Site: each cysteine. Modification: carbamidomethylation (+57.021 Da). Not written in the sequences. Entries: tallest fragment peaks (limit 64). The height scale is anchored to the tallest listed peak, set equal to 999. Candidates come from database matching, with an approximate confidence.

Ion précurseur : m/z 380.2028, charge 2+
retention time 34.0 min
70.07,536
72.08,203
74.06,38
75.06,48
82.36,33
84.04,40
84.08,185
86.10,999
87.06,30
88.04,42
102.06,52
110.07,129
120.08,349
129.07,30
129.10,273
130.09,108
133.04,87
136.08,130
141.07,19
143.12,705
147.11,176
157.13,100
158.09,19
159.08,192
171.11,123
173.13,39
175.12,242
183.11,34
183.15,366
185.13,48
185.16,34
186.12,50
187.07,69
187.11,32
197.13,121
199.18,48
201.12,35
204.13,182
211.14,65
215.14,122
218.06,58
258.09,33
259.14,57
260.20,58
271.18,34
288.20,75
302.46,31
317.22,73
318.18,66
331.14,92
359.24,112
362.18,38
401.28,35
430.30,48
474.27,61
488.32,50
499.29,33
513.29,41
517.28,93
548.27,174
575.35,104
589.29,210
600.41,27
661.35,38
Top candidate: GIDDALR
Match probability: 0.99
Calculated mass: 758.3923 Da | Precursor error: -1.6 ppm | Explained intensity: 34% | Backbone bonds with an ion: 5 of 6 | From protein: Uncharacterized protein (A0A7M7HDN0) | Protein's organism: Nasonia vitripennis | Observed mass: 758.391 Da | Order taken from the database: G1-I2
Matched peaks: immonium L/I (86.10); immonium D (88.04); a2 (143.12); y1-NH3 (158.09); b2 (171.11); y1 (175.12); y2-NH3 (271.18); y2 (288.20); y3 (359.24); y4 (474.27); y5 (589.29)

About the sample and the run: Material from Nasonia vitripennis was analysed. The enzyme used for digestion was trypsin. The instrument in this experiment was Q Exactive HF.